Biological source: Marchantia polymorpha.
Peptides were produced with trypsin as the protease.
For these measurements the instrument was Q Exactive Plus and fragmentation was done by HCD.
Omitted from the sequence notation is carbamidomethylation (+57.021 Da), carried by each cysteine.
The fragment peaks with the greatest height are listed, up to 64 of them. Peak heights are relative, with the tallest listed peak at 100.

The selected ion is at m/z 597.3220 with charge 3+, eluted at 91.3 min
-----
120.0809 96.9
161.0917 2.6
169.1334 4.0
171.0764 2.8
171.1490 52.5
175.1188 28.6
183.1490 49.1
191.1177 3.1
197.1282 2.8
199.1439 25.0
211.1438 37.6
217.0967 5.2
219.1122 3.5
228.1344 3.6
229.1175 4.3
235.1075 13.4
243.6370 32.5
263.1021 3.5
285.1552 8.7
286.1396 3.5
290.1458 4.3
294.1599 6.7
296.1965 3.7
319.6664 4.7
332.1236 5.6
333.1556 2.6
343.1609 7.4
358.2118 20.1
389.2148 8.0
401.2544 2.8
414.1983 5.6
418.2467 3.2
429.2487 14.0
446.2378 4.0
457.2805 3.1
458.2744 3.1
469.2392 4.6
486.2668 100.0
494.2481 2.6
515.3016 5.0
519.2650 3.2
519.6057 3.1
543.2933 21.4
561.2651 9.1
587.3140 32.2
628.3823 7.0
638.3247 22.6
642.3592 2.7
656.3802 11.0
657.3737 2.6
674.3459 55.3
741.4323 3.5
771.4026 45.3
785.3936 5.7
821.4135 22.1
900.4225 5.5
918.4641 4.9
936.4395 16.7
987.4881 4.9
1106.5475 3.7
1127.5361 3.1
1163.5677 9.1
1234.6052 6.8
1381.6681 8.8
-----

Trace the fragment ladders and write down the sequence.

Precursor m/z 597.3220, charge 3+, neutral mass 1788.944 Da.

y series (read from the C-terminus; start 19.018, water plus a proton):
y1 175.1188: +156.1010 = R
y2 290.1458: +115.0270 = D
y3 389.2148: +99.0690 = V
y4 486.2668: +97.0520 = P
y5 587.3140: +101.0472 = T
y6 674.3459: +87.0319 = S
y7 821.4135: +147.0676 = F
y8 936.4395: +115.0260 = D
y10 1106.5475: +170.1080 = a gap consistent with A + V, or G + L/I
y11 1163.5677: +57.0202 = G
y12 1234.6052: +71.0375 = A
y13 1381.6681: +147.0629 = F
What remains between the final y ion and the whole peptide (MH+)? 408.28 = a stretch that the mass alone does not identify

b series | from N-terminus | start H+ (1.007):
b2 199.1439: +198.1366 = maybe V + V
b3 296.1965: +97.0526 = P
b? 741.4323: +445.2358 = a stretch that the mass alone does not identify

Between the cleavages of b 296.1965 and y 1381.6681, by the precursor mass: 113.09 = L/I
Between the cleavages of b 741.4323 and y 1106.5475, by the precursor mass: 57.02 = G
Between the cleavages of b 741.4323 and y 936.4395, by the precursor mass: 113.09 = L/I

Partial sequence: {198.1366}PLFAGGLDFSTPVDR. I and L are not distinguished.

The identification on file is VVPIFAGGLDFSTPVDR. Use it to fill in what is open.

- VV: calculated 198.137, observed 198.1366
The peptide's calculated mass is 1788.941 Da.

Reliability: 99%
Fragment matches: 175.1188 = y1 | 290.1458 = y2 | 389.2148 = y3 | 486.2668 = y4 | 243.6370 = y4 2+ | 587.3140 = y5 | 294.1599 = y5 2+ | 674.3459 = y6 | 821.4135 = y7 | 936.4395 = y8 | 1106.5475 = y10 | 1163.5677 = y11 | 1234.6052 = y12 | 1381.6681 = y13 | 199.1439 = b2 | 296.1965 = b3 | 741.4323 = b8 | 469.2392 = y4-NH3 | 285.1552 = y5-H2O 2+ | 171.1490 = a2 | 169.1334 = VP-CO internal | 183.1490 = PI-CO internal | 191.1177 = FA-CO internal | 197.1282 = VP internal | 211.1438 = PI internal | 217.0967 = FS-H2O internal | 219.1122 = FA internal | 228.1344 = GGL internal | 229.1175 = LD internal | 235.1075 = FS internal | 263.1021 = DF internal | 286.1396 = GLD internal | 333.1556 = FAGG internal | 343.1609 = GGLD internal | 358.2118 = PIF internal | 429.2487 = PIFA internal | 457.2805 = VPIF internal | 543.2933 = PIFAGG internal | 120.0809 = F immonium